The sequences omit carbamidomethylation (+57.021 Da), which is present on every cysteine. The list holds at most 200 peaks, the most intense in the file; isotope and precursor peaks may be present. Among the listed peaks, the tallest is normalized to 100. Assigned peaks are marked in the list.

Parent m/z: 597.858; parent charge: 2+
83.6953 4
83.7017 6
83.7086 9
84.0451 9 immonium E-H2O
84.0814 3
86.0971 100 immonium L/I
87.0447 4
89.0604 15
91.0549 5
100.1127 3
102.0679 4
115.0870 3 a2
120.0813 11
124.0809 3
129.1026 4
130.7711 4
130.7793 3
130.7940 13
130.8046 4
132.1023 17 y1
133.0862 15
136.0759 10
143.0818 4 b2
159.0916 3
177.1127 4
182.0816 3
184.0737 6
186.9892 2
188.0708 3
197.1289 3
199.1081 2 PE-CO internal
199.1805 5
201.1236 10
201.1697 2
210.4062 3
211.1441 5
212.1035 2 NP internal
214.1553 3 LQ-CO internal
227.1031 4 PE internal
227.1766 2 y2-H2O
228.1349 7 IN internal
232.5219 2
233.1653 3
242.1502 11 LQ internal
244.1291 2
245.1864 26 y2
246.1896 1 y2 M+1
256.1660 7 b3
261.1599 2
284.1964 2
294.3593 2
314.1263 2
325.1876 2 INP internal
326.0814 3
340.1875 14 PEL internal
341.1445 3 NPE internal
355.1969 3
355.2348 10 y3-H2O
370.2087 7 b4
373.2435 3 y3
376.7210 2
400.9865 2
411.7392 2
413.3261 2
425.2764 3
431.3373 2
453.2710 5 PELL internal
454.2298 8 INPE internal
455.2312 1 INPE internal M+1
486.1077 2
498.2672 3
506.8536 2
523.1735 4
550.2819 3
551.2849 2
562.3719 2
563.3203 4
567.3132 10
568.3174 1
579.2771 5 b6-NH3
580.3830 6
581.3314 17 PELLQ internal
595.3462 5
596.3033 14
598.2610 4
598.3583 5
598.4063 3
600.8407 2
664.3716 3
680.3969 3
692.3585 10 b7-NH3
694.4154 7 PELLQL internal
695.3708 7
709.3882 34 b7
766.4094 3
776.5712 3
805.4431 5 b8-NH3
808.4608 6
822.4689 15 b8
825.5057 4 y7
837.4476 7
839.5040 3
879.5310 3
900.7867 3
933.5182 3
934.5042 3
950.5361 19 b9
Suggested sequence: AAINPELLQLL, near certain
Modifications: none; Elemental formula: C55H95N13O16; Monoisotopic mass: 1193.7020 Da; Cleavages seen: 7 of 10; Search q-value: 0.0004; From protein: Kinesin-like protein KIF2C (KIF2C, Q99661); Organism: Homo sapiens; Precursor neutral mass: 1193.701 Da; Order not fixed by the main ion series: P5-L7

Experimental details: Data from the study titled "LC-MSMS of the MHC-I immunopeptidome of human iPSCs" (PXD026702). The biological material was derived from Homo sapiens. The spectra come from peptides that were not subjected to protease digestion. Acquired on Q Exactive HF.